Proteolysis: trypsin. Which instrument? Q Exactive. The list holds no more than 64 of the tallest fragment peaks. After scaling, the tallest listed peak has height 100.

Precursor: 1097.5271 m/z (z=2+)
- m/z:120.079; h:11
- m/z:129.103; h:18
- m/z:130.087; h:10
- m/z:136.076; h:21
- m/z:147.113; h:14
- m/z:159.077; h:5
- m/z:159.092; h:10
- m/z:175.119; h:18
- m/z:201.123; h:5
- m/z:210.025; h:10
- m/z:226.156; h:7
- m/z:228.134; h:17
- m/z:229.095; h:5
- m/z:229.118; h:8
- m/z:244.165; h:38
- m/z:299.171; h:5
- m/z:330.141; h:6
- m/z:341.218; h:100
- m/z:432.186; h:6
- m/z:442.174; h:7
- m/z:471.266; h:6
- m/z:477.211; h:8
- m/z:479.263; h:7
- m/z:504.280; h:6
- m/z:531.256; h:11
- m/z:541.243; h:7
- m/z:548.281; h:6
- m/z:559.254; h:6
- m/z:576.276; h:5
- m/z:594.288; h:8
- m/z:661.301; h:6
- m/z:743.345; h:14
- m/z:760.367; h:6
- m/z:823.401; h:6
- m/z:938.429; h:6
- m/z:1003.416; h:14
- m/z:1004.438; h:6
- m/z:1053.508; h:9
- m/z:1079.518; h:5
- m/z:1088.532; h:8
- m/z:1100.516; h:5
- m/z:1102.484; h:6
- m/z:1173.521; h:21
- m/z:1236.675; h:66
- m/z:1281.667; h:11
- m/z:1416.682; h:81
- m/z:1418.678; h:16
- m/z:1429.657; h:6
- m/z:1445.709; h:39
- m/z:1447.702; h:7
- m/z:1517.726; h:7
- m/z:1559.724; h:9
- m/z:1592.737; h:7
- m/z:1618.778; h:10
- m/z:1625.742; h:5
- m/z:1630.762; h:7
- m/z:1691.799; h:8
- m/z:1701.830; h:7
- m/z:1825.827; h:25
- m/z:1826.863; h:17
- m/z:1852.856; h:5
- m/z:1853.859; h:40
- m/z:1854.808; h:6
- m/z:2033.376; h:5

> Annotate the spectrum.
| m/z | ion |
|---|---|
| 120.079 | imm F |
| 129.103 | y1-18 |
| 130.087 | y1-17 |
| 136.076 | imm Y |
| 147.113 | y1 |
| 159.077 | b2 |
| 226.156 | y2-18 |
| 229.095 | internal-GGN |
| 244.165 | y2 |
| 330.141 | b4 |
| 477.211 | b5 |
| 479.263 | internal-PPANV |
| 548.281 | a6 |
| 559.254 | b6-17 |
| 576.276 | b6 |
| 594.288 | internal-PPANVD |
| 760.367 | b8-18 |
| 823.401 | y7 |
| 938.429 | y8 |
| 1416.682 | y13 |
| 1517.726 | y14 |
| 1618.778 | y15 |

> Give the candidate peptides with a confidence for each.
* TGGNFVTTPPANVDYMDVAPK - 99%

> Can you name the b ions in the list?
b2, b4, b5 and b6.

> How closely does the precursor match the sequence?
A theoretical m/z of 1097.5279 puts the error at -0.7 ppm.

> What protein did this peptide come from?
DNA-directed RNA polymerase subunit beta (rpoB, A0A564ZMJ9), residues 665 to 685.

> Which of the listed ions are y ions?
y1, y2, y7, y8, y13, y14 and y15.